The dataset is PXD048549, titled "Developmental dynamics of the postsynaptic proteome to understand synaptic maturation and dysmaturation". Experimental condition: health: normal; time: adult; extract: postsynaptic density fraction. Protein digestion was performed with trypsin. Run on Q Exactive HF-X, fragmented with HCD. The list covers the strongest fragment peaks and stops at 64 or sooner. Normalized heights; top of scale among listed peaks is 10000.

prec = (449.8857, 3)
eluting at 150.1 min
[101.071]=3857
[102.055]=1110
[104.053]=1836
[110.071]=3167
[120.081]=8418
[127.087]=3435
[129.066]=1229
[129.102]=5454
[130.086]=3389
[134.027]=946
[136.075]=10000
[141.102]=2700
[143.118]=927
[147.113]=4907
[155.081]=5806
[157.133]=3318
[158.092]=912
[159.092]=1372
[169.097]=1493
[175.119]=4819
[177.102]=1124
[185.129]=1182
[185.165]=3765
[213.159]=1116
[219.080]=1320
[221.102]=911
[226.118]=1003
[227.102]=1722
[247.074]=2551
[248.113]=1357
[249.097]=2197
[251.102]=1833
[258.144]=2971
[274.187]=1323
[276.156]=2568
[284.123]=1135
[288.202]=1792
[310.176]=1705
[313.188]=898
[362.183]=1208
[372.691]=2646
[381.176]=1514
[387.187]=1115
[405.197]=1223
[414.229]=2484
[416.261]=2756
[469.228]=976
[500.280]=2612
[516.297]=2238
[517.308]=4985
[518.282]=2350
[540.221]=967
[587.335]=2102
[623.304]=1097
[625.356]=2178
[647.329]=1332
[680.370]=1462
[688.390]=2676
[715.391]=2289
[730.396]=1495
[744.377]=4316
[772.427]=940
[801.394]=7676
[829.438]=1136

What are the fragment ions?
101.071 [a1]; 110.071 [immonium H]; 136.075 [immonium Y]; 158.092 [y1-NH3]; 175.119 [y1]; 248.113 [b2-H2O]; 249.097 [b2-NH3]; 288.202 [y2]; 362.183 [b3-NH3]; 416.261 [y3]; 500.280 [y4-NH3]; 517.308 [y4]; 540.221 [b4]; 680.370 [y5]

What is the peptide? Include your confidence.
QHLC[+58.0055]QYTQLR
Reliability: 99%